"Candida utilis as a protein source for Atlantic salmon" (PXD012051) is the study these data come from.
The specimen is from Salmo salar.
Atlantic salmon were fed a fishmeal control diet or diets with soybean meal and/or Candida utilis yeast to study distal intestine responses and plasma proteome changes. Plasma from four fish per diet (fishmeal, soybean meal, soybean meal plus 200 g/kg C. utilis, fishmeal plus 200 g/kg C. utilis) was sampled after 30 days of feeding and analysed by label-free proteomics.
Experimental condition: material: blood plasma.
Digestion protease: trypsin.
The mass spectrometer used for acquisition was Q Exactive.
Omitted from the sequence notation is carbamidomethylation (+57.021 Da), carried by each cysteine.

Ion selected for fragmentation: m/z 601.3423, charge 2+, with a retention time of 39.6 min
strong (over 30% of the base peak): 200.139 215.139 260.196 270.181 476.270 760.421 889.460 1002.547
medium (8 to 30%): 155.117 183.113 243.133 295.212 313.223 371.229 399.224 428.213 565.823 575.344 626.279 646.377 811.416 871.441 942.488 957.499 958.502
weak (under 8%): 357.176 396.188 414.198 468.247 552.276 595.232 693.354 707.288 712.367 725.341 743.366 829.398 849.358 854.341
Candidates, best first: {"AKIENAVSELK": "uncertain, 50%", "AKLENAVSELK": "uncertain, 50%"}
The sequence fits with Ile and with Leu.
Neutral mass: 1200.670 Da
Peak identities (top candidate): 1002.547 (y9+); 889.460 (y8+); 200.139 (b2+); 476.270 (y4+); 760.421 (y7+); 260.196 (y2+); 215.139 (int(IE-CO)); 313.223 (b3+); 295.212 (b3-H2O+); 243.133 (int(IE)); 565.823 (y10++); 646.377 (y6+); 575.344 (y5+); 371.229 (y3-H2O+); 428.213 (int(IENA)); 942.488 (b9+); 183.113 (b2-NH3+); 357.176 (int(IEN)); 414.198 (int(ENAV))